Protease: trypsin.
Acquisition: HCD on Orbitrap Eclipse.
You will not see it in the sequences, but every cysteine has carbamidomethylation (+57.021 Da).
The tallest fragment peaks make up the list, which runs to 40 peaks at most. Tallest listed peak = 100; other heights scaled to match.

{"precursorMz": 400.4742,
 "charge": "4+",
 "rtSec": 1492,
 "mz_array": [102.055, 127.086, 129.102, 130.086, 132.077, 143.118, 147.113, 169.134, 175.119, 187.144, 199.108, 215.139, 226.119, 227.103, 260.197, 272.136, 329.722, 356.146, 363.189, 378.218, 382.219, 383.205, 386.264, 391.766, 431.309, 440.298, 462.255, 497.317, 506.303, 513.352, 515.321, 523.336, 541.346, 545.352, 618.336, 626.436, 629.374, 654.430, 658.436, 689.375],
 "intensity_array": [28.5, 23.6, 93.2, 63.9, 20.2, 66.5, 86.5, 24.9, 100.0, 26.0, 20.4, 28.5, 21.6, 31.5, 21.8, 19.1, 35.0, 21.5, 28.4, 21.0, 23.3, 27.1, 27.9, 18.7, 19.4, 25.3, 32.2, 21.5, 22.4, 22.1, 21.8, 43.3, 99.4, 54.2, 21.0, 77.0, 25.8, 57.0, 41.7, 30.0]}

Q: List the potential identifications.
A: LTPEEEEILNKKR
Certainty: 99%

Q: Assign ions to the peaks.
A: 175.119 = y1, 545.352 = y4, 658.436 = y5, 329.722 = y5++, 462.255 = y11+++, 102.055 = immonium E, 215.139 = b2, 386.264 = y6++, 187.144 = a2, 506.303 = y8-H2O++, 356.146 = PEE internal, 431.309 = y3

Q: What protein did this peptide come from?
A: Small ribosomal subunit protein eS8 (Rps8, P62242), residues 129 to 141.

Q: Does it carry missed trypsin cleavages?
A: The chain stayed uncut after K11 and K12, which makes 2.

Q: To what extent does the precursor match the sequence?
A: The calculated m/z is 400.4742, so the error is +0.1 ppm.

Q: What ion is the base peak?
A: At m/z 175.119 the ion is y1, which denotes the last residue (R), charge 1+.